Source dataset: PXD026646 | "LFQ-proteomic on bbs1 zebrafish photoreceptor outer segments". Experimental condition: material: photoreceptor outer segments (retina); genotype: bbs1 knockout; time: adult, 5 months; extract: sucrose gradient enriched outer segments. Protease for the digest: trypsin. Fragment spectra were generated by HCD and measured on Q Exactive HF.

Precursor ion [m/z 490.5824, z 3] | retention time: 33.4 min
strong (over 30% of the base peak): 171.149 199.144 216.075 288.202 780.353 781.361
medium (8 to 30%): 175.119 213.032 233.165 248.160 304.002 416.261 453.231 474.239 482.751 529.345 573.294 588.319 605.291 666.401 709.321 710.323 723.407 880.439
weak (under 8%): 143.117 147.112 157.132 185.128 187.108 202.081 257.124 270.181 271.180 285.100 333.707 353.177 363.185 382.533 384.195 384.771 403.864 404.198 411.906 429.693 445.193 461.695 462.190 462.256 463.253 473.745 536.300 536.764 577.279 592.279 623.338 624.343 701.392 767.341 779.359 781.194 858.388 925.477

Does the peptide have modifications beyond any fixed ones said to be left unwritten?
Yes, modified as follows: oxidation on M4.

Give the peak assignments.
{"175.119": "y1 +R", "288.202": "y2 +I", "588.319": "y5 +NAD", "701.392": "y6 +L", "925.477": "y8 +SH", "463.253": "y8^2+", "536.764": "y9^2+ +M(ox)", "605.291": "y10^2+ +H", "403.864": "y10^3+", "271.180": "y2-NH3", "573.294": "y10-CH4SO^2+", "233.165": "a2", "404.198": "y10^3+ isotope"}

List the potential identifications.
FIHM(ox)SHLNADIR [confident, 99%]